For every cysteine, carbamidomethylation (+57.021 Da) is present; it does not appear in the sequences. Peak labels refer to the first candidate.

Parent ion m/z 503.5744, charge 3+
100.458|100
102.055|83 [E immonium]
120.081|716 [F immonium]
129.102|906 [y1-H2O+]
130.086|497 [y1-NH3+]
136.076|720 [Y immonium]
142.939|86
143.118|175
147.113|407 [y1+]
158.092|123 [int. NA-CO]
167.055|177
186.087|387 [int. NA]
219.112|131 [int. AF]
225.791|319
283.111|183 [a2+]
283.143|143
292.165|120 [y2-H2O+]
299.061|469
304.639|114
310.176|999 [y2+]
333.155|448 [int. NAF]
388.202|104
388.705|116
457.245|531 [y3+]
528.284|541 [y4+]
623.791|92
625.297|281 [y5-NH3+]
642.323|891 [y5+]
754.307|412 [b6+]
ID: M[+15.9949]YKEEGLNAFYK, probability 99%
Modifications: oxidation on M1
Calculated monoisotopic mass: 1507.7017 Da
Matched intensity: 82%
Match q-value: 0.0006
Species: Mus musculus

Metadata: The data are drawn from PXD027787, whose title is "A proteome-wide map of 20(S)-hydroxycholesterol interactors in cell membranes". Sample species: Mus musculus. Proteolytic enzyme: trypsin. Fragmentation was done with HCD.